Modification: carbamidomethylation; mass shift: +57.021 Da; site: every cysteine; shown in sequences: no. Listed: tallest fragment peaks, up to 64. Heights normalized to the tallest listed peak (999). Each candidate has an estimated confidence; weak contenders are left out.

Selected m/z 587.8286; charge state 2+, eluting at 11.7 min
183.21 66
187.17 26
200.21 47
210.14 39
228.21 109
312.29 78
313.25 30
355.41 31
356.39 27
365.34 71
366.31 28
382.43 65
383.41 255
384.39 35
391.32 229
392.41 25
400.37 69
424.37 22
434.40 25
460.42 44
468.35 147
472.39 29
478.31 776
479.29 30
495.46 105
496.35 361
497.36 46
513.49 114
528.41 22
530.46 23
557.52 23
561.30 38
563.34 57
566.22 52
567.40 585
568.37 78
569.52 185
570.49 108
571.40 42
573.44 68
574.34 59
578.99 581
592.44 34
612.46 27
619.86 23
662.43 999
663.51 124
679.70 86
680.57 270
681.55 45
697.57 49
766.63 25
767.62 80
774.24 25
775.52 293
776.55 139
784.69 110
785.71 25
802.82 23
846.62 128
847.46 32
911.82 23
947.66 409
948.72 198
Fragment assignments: y3 +SER at 391.32, y4 +S at 478.31, y6 +AI at 662.43, y7 +I at 775.52, y8 +A at 846.62, y9 +T at 947.66, b2 +QV at 228.21, b4 +TA at 400.37, b5 +I at 513.49, b7 +AI at 697.57, b8 +S at 784.69, y4-H2O at 460.42, y5-H2O at 573.44, b2-H2O at 210.14, b3-NH3 at 312.29, b4-H2O at 382.43, b4-NH3 at 383.41, b5-H2O at 495.46, b5-NH3 at 496.35, b6-NH3 at 567.40, b7-NH3 at 680.57, b8-H2O at 766.63, b8-NH3 at 767.62, a2 at 200.21, parent-H2O++ at 578.99, b4-NH3 isotope at 384.39, y3 isotope at 392.41, y4 isotope at 479.29, b5-NH3 isotope at 497.36, b6-NH3 isotope at 568.37, y6 isotope at 663.51, b7-NH3 isotope at 681.55, y7 isotope at 776.55, b8 isotope at 785.71, y8 isotope at 847.46, y9 isotope at 948.72
Best candidate: QVTAIAISSER
Assignment confidence: firm, 99%
PTMs: none
Molecular formula: C49H87N15O18
Monoisotopic mass: 1173.6354 Da
Precursor error: +6.2 ppm
Intensity explained: 83%
Cleavages seen: 6 of 10
Protein: Glycosyl-phosphatidyl-inositol-anchored protein (693083, Q2F695)
Neutral mass: 1173.643 Da
Order not shown by the fragments: Q1-V2, A6-I7, S9-R11

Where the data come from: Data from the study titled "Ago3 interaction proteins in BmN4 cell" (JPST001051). Origin (species): Bombyx mori. BmN4 lysate in Co-IP buffer with or without EDTA; anti-Ago3 antibody crosslinked to Protein G Dynabeads; SDS elution; nanoLC-MS/MS on LTQ Orbitrap Velos, positive mode, CID; Sequest HT search against UniProt Bombyx mori. Sample details: strain: BmN4; material: cell lysate; extract: anti-Ago3 immunoprecipitate. Proteolytic enzyme: trypsin. Peptides were fragmented with CID and the spectra were recorded on LTQ Orbitrap Velos. Expect fragment mass errors of up to 0.5 m/z.